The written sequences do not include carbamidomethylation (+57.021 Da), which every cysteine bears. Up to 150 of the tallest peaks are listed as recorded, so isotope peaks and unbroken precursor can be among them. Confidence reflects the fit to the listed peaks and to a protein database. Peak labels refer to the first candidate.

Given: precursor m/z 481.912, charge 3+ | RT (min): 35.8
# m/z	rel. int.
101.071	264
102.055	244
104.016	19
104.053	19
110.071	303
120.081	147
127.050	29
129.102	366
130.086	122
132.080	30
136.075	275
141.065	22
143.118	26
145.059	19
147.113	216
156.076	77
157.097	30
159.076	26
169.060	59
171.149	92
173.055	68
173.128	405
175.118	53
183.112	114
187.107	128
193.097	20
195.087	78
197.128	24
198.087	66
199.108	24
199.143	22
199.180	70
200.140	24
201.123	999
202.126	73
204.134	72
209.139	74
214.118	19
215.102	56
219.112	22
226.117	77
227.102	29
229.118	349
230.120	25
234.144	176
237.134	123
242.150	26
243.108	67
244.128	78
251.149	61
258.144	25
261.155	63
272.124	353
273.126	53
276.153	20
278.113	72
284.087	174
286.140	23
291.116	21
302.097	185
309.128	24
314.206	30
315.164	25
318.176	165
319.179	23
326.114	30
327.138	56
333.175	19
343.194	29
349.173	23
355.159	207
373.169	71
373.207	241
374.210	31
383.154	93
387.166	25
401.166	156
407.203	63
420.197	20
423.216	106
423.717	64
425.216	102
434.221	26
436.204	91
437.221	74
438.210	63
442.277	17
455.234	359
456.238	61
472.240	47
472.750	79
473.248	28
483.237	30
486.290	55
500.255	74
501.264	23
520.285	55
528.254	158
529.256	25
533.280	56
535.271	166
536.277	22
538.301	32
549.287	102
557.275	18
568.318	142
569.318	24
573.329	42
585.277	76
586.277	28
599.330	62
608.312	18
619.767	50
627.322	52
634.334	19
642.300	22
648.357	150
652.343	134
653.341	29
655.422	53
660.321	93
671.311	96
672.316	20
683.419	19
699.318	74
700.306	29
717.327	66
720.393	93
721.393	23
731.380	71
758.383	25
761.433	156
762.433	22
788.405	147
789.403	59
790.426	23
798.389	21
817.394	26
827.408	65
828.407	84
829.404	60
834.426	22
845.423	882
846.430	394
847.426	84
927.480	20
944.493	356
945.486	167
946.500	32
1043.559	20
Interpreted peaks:
* 147.11 = y1 +K
* 261.16 = y2 +N
* 318.18 = y3 +G
* 455.23 = y4 +H
* 568.32 = y5 +L
* 731.38 = y6 +Y
* 788.41 = y7 +G
* 845.42 = y8 +G
* 423.22 = y8^2+
* 944.49 = y9 +V
* 472.75 = y9^2+
* 1043.56 = y10 +V
* 608.31 = y12^2+ +GD
* 229.12 = b2 +VE
* 286.14 = b3 +G
* 401.17 = b4 +D
* 129.10 = y1-H2O
* 130.09 = y1-NH3
* 244.13 = y2-NH3
* 437.22 = y4-H2O
* 438.21 = y4-NH3
* 276.15 = y5-NH3^2+
* 383.15 = b4-H2O
* 201.12 = a2
* 258.14 = a3
* 373.17 = a4
* 145.06 = int(GD-CO)
* 157.10 = int(VG)
* 171.15 = int(VV-CO)
* 173.06 = int(GD)
* 187.11 = int(DV-CO)
* 195.09 = int(HG)
* 199.14 = int(VV)
* 214.12 = int(VGG)
* 215.10 = int(DV)
* 251.15 = int(LH)
* 272.12 = int(GDV)
* 278.11 = int(GGY)
* 284.09 = int(EGD-H2O)
* 302.10 = int(EGD)
* 309.13 = int(HGN)
* 102.06 = imm. E
* 110.07 = imm. H
* 136.08 = imm. Y
* 202.13 = a2 isotope
* 230.12 = b2 isotope
* 273.13 = int(GDV) isotope
* 319.18 = y3 isotope
* 423.72 = y8^2+ isotope
* 456.24 = y4 isotope
* 473.25 = y9^2+ isotope
* 569.32 = y5 isotope
* 789.40 = y7 isotope
* 846.43 = y8 isotope
* 847.43 = y8 2nd isotope
First choice: VEGDVVGGYLHGNK (confidence 99%)
Formula: C63H98N18O21; Theoretical neutral mass: 1442.7154 Da; Cleavages seen: 12 of 13

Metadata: Proteolytic enzyme: trypsin. The mass spectrometer used was Q Exactive, with HCD as the fragmentation method.